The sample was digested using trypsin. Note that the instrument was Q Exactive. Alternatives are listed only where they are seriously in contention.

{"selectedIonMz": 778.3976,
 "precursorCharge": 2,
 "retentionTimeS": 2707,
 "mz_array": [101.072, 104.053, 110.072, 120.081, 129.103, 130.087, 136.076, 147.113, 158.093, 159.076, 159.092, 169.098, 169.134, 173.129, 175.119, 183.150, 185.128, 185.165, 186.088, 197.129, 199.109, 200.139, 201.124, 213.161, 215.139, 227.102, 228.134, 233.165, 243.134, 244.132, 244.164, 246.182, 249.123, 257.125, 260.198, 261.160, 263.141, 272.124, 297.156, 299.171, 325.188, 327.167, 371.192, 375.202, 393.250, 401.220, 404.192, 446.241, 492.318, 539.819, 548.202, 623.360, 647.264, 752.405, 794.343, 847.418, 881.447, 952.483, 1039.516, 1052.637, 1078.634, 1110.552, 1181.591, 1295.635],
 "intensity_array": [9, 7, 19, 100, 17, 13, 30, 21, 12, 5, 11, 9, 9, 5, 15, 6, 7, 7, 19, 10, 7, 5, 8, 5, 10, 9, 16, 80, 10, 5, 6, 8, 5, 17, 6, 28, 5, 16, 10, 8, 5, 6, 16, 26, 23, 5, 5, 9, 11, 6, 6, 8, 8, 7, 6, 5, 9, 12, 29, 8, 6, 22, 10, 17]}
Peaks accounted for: 104.053 imm M, 120.081 imm F, 129.103 y1-H2O, 130.087 y1-NH3, 147.113 y1, 158.093 internal NA-CO, 159.076 internal AS, 186.088 internal NA, 200.139 internal IN-CO, 228.134 internal IN, 233.165 a2, 246.182 y2, 257.125 internal NAA, 261.160 b2, 299.171 internal INA, 375.202 b3, 393.250 y3, 446.241 b4, 492.318 y4, 623.360 y5, 752.405 y6, 881.447 y7, 952.483 y8, 1039.516 y9, 1110.552 y10, 1181.591 y11, 1295.635 y12
Matches:
  FINAASAEEMVFVK [0.99]
Modified residues: none; Theoretical neutral mass: 1554.7752 Da; Error: +3.5 ppm; Share of listed intensity explained: 63%; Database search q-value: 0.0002; Observed mass: 1554.781 Da; Residues the ladder does not order: F1-I2